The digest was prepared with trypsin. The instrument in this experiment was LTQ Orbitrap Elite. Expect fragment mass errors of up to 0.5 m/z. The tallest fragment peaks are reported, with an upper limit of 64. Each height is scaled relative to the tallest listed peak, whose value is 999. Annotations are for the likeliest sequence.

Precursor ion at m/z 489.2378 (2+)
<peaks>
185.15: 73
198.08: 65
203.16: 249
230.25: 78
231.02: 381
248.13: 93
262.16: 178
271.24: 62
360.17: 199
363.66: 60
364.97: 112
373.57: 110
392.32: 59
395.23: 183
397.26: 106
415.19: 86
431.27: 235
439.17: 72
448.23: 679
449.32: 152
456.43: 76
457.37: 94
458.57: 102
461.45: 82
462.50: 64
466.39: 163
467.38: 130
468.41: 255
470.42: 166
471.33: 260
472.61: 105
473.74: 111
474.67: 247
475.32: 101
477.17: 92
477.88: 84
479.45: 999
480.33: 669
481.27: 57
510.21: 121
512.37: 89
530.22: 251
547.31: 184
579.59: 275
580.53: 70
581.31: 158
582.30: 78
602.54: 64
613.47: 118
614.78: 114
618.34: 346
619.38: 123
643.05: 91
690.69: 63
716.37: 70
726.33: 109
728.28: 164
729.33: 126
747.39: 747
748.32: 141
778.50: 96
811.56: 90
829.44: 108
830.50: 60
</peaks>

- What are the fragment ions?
  y_2 +SR 262.16; y_3 +W 448.23; y_4 +V 547.31; y_5 +A 618.34; y_6 +E 747.39; b_2 +TE 231.02; b_3 +E 360.17; b_4 +A 431.27; b_5 +V 530.22; b_6 +W 716.37; a_2 203.16; y_3 iso1 449.32; y_5 iso1 619.38; y_6 iso1 748.32

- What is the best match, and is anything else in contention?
  TEEAVWSR, probability 99%

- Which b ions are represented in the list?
  b2, b3, b4, b5 and b6.

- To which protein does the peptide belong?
  AAA+ ATPase domain-containing protein (Tb06.2N9.620, Q584X8), residues 18 to 25.

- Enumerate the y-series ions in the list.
  y2, y3, y4, y5 and y6.